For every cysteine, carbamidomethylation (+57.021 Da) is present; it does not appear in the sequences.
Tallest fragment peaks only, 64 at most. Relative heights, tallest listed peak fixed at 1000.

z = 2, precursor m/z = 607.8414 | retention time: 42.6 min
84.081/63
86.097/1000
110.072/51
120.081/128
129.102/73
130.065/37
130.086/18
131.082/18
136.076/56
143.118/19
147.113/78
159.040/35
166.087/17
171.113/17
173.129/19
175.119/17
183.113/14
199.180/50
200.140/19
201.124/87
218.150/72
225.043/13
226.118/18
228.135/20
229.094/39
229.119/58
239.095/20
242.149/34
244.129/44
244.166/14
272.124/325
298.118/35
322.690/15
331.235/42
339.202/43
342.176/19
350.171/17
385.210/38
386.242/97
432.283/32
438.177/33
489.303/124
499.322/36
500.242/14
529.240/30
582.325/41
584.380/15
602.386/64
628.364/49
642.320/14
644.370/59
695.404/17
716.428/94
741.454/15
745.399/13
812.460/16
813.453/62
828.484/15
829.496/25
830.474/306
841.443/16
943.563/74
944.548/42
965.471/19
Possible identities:
* (+43.01)-DLINNLGTIAK | 0.99
Mods: carbamylation on the N-terminus
Elemental formula: C52H91N15O18
Calculated monoisotopic mass: 1213.6667 Da
Precursor mass error: +1.3 ppm
Intensity explained: 70%
Bonds covered: 10 of 10
Fragment ions: 147.113 -> y1; 218.150 -> y2; 331.235 -> y3; 432.283 -> y4; 489.303 -> y5; 602.386 -> y6; 716.428 -> y7; 830.474 -> y8; 943.563 -> y9; 159.040 -> b1; 272.124 -> b2; 385.210 -> b3; 129.102 -> y1-H2O; 130.086 -> y1-NH3; 200.140 -> y2-H2O; 201.124 -> y2-NH3; 584.380 -> y6-H2O; 812.460 -> y8-H2O; 813.453 -> y8-NH3; 244.129 -> a2; 143.118 -> int LG-CO; 171.113 -> int LG; 228.135 -> int IN; 229.094 -> int NN; 342.176 -> int INN; 84.081 -> immonium K-NH3; 86.097 -> immonium L/I

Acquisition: Sample: Homo sapiens. Sample conditions: run type: fraction series; strain: Hep3B; material: cells; health: hepatocellular carcinoma; method: Q Exactive, data-dependent LC-MS/MS; fraction: fraction 10. Fragmentation method: HCD.